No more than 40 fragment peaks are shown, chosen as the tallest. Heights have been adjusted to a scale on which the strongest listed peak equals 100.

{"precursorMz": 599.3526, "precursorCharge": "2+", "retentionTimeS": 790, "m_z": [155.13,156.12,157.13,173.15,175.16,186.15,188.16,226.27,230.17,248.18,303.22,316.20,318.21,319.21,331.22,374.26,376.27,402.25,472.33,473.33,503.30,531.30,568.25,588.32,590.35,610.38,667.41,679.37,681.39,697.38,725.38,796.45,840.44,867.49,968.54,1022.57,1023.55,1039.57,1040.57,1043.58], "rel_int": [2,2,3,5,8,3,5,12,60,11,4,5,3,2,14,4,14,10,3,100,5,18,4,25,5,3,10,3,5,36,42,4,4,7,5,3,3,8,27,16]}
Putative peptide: [TMT6plex]-TAEGHPK[TMT6plex]
Estimated probability: 99%
Close rivals: nothing close
Precursor error: -1.1 ppm | Neutral mass: 1196.691 Da | Order taken from the database: none
Annotated peaks: {"cleaved tag": 230.17, "a1": 303.22, "b1": 331.22, "a2": 374.26, "y1": 376.27, "b2": 402.25, "y2": 473.33, "a3": 503.30, "b3": 531.30, "b4": 588.32, "precursor-H2O++": 590.35, "y3": 610.38, "y4": 667.41, "a5": 697.38, "b5": 725.38, "y5": 796.45, "y6": 867.49}

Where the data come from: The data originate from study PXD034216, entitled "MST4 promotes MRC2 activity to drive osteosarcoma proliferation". The sample material stems from Homo sapiens. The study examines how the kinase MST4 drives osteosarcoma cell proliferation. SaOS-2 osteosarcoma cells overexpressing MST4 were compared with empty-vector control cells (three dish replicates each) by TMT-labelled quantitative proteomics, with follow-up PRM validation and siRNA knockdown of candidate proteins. Sample details: strain: SaOS-2; material: osteosarcoma cells; tmt mix: MST4 overexpression and empty vector control, three replicates each. For digestion, trypsin was used. Fragmentation by HCD; spectra measured on Orbitrap Fusion.